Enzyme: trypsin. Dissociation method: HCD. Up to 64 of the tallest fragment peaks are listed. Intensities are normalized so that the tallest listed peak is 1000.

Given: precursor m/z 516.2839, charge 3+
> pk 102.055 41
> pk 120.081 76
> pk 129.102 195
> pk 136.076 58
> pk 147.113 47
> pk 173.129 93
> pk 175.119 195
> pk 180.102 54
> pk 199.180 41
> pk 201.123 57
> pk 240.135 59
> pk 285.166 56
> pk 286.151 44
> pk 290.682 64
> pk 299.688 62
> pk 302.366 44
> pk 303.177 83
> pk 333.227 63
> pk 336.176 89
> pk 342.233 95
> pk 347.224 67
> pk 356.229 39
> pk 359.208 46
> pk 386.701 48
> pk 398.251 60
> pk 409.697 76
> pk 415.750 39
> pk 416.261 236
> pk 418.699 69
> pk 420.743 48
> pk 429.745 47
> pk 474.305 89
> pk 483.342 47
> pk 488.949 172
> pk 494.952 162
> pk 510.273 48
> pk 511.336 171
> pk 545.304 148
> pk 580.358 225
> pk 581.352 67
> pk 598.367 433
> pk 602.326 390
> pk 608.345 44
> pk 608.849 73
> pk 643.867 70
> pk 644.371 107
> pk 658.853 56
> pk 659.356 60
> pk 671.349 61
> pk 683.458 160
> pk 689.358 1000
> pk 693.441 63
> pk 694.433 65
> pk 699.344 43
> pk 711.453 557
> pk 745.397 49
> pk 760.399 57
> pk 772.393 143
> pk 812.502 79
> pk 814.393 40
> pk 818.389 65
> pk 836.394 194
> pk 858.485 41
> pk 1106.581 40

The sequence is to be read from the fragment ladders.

The uncharged mass of the precursor at m/z 516.2839 (3+) is 1545.830 Da.

The y ions, taken from the C-terminus, build up from water plus a proton (19.018):
y1 175.119: +156.101 = R
y2 303.177: +128.058 = Q
y3 416.261: +113.084 = L/I
y4 545.304: +129.043 = E
y5 602.326: +57.022 = G
y6 689.358: +87.032 = S
y7 836.394: +147.036 = M(+15.99)
Remainder from the last y ion to MH+: 710.44 = residues not identified by this step

b-ion ladder, read starting at the N-terminus, from a single proton (1.007):
b2 285.166: +284.159 = perhaps Q + R (order unknown)
b3 398.251: +113.085 = L/I
b4 511.336: +113.085 = L/I
b5 598.367: +87.031 = S
b6 711.453: +113.086 = L/I
b7 858.485: +147.032 = M(+15.99)

These steps get as far as [284.159 Da]LLSLM[+15.9949]SGELQR, leaving the gaps open. Leu and Ile weigh the same, so both are written L.

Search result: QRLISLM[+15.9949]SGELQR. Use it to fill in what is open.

The gap of 284.159 is QR, calculated 284.160.
The whole peptide comes to 1545.830 Da, against 1545.830 measured.

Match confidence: 99%
Marked peaks: {"175.119": "y1 +R", "303.177": "y2 +Q", "416.261": "y3 +L", "545.304": "y4 +E", "602.326": "y5 +G", "689.358": "y6 +S", "836.394": "y7 +M[+15.9949]", "418.699": "y7++", "285.166": "b2 +QR", "398.251": "b3 +L", "511.336": "b4 +I", "598.367": "b5 +S", "299.688": "b5++", "711.453": "b6 +L", "356.229": "b6++", "858.485": "b7 +M[+15.9949]", "429.745": "b7++", "286.151": "y2-NH3", "671.349": "y6-H2O", "336.176": "y6-H2O++", "772.393": "y7-CH4SO", "818.389": "y7-H2O", "386.701": "y7-CH4SO++", "409.697": "y7-H2O++", "580.358": "b5-H2O", "290.682": "b5-H2O++", "693.441": "b6-H2O", "347.224": "b6-H2O++", "420.743": "b7-H2O++", "483.342": "a4", "683.458": "a6", "494.952": "parent-CH4SO+++", "173.129": "int IS-CO", "201.123": "int IS", "102.055": "E immonium"}